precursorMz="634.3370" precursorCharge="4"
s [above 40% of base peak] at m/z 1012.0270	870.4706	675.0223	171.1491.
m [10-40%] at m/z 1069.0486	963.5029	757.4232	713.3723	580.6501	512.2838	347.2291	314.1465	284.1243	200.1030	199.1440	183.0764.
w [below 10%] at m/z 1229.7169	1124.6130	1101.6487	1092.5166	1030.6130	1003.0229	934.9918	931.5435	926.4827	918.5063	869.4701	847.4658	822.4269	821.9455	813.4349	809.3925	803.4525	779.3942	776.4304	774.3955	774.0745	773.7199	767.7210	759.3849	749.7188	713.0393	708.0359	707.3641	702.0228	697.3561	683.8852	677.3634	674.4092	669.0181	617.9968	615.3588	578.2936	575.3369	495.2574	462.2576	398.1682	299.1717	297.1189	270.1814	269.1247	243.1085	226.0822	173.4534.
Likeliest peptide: VVAQNPGEPEFHQAVKEVLDSLK
Match confidence: very high, 99%
PTMs: none
Theoretical neutral mass: 2533.3177 Da
Precursor error: +0.5 ppm
Explained intensity: 82%
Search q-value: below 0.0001
Protein: Glutamate dehydrogenase (CLOSTASPAR_00321, C0CTM3)
Residues: 11-33
Organism: [Clostridium] asparagiforme
Observed mass: 2533.319 Da
Interpreted peaks: 171.15 (a2), 199.14 (b2), 200.10 (int. AQ), 243.11 (int. QN), 269.12 (int. NPG), 270.18 (b3), 284.12 (int. PGE), 299.17 (int. VAQ), 314.15 (int. AQN), 347.23 (y3), 398.17 (int. NPGE), 462.26 (y4), 495.26 (b5-NH3), 512.28 (b5), 575.34 (y5), 580.65 (y15+++), 615.36 (y11++), 674.41 (y6), 675.02 (y18+++), 683.89 (y12++), 713.04 (y19+++), 713.37 (y19+++ iso1), 757.42 (y13++), 779.39 (y21+++), 803.45 (y7), 813.43 (y14-NH3++), 821.95 (y14++), 870.47 (y15++), 926.48 (y16-NH3++), 931.54 (y8), 934.99 (y16++), 963.50 (y17++), 1003.02 (y18-H2O++), 1012.03 (y18++), 1030.61 (y9), 1069.05 (y19++), 1101.65 (y10), 1229.72 (y11)

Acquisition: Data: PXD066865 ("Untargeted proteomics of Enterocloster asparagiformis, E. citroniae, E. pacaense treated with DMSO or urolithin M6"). Conditions of this sample: material: cell lysate; treatment: vehicle (DMSO); time: 4 h. Peptides were produced with trypsin as the protease. Note that the instrument was Orbitrap Fusion.